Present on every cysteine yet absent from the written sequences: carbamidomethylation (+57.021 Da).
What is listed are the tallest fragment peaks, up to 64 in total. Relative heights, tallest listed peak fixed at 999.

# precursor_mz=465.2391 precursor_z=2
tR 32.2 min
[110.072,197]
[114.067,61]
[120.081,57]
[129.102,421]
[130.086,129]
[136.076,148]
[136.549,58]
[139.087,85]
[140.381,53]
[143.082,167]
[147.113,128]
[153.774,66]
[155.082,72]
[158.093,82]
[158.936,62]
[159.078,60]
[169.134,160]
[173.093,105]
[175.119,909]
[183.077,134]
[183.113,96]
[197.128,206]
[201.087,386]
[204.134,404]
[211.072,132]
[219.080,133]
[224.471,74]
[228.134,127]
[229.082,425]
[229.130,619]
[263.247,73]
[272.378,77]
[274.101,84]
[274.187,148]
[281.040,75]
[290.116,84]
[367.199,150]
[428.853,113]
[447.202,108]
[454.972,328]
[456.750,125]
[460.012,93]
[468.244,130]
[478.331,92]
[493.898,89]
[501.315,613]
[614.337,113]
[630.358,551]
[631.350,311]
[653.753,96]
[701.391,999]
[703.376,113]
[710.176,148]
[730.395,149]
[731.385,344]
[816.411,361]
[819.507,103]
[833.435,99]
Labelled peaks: y1-17 = 158.093; y1 = 175.119; a2 = 201.087; b2-18 = 211.072; b2 = 229.082; y2 = 274.187; y4 = 501.315; y5 = 630.358; y6 = 701.391
Proposed sequence: [Acetyl]-ADAENIVR (99%)
PTMs: acetylation on the N-terminus | Elemental formula: C38H64N12O15 | Calculated mass: 928.4614 Da | Observed mass: 928.464 Da | Stretches of unproven order: A1-D2, N5-I6

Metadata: Source species: Homo sapiens. The protease here was trypsin. Dissociation method: HCD.